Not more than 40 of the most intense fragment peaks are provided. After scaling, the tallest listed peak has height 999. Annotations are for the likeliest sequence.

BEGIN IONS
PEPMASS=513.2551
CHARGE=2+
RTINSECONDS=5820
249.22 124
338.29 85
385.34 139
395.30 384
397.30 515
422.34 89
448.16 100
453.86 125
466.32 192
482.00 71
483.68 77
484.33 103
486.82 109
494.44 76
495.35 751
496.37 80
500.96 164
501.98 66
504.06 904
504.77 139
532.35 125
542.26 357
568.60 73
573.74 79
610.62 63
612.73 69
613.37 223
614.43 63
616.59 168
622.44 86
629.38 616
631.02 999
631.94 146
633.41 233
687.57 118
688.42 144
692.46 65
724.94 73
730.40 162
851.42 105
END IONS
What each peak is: {"y2": 338.29, "y3": 395.30, "y4": 542.26, "y5": 629.38, "y6": 730.40, "y7++": 422.34, "b4": 397.30, "b5": 484.33, "b7": 688.42, "b8": 851.42, "b5-H2O": 466.32, "b6-H2O": 613.37, "precursor-H2O++": 504.06}
Leading candidate: [Gln->pyro-Glu]-QALTSFGYR
Reliability: high, 99%
Molecular formula: C47H68N12O14 | Calculated monoisotopic mass: 1024.4978 Da | Precursor mass error: -2.1 ppm | Matched intensity: 47% | Bonds covered: 7 of 8 | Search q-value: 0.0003 | Measured neutral mass: 1024.496 Da

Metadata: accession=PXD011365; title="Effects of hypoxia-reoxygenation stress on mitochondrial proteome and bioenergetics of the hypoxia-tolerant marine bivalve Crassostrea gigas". Organism of origin: Magallana gigas. Recorded for this sample: material: gill mitochondria; extract: phosphoprotein-enriched mitochondrial proteins. Digest: trypsin. Ion dissociation was performed by CID. Expect fragment mass errors of up to 0.5 m/z.